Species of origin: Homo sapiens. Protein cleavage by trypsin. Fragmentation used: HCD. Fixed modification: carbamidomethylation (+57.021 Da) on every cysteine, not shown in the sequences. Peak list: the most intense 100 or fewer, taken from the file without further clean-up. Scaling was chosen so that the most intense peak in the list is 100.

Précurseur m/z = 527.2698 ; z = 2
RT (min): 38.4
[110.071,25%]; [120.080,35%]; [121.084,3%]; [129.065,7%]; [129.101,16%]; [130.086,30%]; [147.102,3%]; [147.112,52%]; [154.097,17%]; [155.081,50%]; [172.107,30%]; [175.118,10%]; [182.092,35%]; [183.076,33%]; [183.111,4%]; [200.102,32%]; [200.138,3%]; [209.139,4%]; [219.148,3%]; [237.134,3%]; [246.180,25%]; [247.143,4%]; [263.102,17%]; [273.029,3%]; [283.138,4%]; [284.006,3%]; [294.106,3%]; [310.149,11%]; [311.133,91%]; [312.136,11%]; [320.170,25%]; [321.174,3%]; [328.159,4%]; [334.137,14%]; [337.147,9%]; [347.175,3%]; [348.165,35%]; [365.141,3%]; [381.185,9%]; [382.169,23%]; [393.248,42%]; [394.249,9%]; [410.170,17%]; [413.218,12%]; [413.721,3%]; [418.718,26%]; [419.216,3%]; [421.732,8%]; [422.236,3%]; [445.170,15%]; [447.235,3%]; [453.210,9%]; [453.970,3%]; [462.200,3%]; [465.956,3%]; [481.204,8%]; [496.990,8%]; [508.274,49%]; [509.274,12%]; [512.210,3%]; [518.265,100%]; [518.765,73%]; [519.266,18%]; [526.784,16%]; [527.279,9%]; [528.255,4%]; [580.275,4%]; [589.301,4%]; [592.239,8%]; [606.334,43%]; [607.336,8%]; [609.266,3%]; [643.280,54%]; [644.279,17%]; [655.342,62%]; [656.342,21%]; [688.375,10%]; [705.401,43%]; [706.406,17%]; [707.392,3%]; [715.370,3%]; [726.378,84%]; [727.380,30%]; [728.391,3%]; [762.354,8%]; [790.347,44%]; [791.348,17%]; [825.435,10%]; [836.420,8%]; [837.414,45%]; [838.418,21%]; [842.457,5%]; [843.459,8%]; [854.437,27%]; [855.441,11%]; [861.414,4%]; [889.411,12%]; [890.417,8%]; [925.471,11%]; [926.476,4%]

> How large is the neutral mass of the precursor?
Mass (neutral) 1052.525 Da, computed as (m/z − 1.00728) × 2.

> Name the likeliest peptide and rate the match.
QAQAFN(deam)FVK, probability 99%

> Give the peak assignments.
120.080 imm F, 121.084 imm F isotope, 129.101 y1-H2O, 130.086 y1-NH3, 147.112 y1, 172.107 a2, 182.092 b2-H2O, 183.076 b2-NH3, 200.102 b2, 219.148 int(FV-CO), 246.180 y2, 247.143 int(FV), 263.102 int(FN(deam)), 310.149 b3-H2O, 311.133 b3-NH3, 312.136 b3-NH3 isotope, 328.159 b3, 334.137 int(AFN(deam)), 381.185 b4-H2O, 382.169 b4-NH3, 393.248 y3, 394.249 y3 isotope, 410.170 int(FN(deam)F), 462.200 int(QAFN(deam)), 481.204 int(AFN(deam)F), 508.274 y4, 509.274 y4 isotope, 518.265 prec-H2O++, 518.765 prec-H2O++ isotope, 519.266 prec-H2O++ 2nd isotope, 643.280 b6-H2O, 644.279 b6-H2O isotope, 655.342 y5, 656.342 y5 isotope, 726.378 y6, 727.380 y6 isotope, 790.347 b7-H2O, 791.348 b7-H2O isotope, 837.414 y7-NH3, 838.418 y7-NH3 isotope, 854.437 y7, 855.441 y7 isotope, 889.411 b8-H2O, 890.417 b8-H2O isotope, 925.471 y8, 926.476 y8 isotope

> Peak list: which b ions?
b2 and b3.

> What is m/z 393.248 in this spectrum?
You are looking at y3 at m/z 393.248, which corresponds to the last 3 residues (FVK), charge 1+.

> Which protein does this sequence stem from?
DNA-directed primase/polymerase protein (PRIMPOL, Q96LW4), residues 48 to 56.